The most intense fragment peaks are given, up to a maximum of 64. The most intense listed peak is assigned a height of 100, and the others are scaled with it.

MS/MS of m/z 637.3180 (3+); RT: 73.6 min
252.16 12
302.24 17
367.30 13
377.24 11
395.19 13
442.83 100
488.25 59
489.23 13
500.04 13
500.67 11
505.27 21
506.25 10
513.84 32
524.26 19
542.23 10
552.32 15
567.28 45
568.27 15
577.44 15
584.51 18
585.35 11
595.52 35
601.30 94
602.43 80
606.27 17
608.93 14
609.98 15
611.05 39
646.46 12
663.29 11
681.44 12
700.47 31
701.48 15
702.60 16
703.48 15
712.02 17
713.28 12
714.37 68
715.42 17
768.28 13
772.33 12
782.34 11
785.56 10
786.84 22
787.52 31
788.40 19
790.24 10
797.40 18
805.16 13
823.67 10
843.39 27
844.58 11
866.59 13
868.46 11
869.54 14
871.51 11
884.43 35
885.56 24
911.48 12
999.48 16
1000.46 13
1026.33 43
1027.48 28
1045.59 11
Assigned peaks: 442.83: y8^2, 601.30: y5, 488.25: y4, 1026.33: b9, 884.43: y8, 513.84: b9^2, 787.52: y7, 700.47: y6, 1027.48: b9+i, 885.56: y8+i, 788.40: y7+i, 712.02: b13^2, 302.24: y2, 999.48: y9, 701.48: y6+i, 552.32: b5, 805.16: b15^2, 489.23: y4+i, 1000.46: y9+i, 646.46: b12-18^2, 681.44: b6, 911.48: b8, 663.29: b6-18, 782.34: b7
Likeliest peptide: GK[Label:13C(6)15N(2)]TQEETEDPSVIGEFK[Label:13C(6)15N(2)]
Confidence: 0.99
Lower-ranked matches: none
Modified residues: a heavy SILAC label on K2 and a heavy SILAC label on K17; Monoisotopic mass: 1908.9288 Da; Mass error: +1.8 ppm; Intensity explained: 47%; Bonds covered: 10 of 16; Source protein: Dysferlin (DYSF, O75923); Residues: 1530-1546; Species: Homo sapiens; Stretches of unproven order: G1-E5, G14-E15, F16-K17

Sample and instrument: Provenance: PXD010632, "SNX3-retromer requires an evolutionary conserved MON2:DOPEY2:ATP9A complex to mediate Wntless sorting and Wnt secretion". Derived from Homo sapiens. Experimental condition: strain: RPE-1; material: cell lysate; extract: GFP nanotrap immunoprecipitation; silac channels: GFP (light), GFP-SNX3 (medium), GFP-SNX12 (heavy). Proteins were digested with trypsin. The measurements used LTQ Orbitrap Velos as the mass spectrometer and CID for fragmentation. The fragment scans are low resolution (about ±0.5 m/z).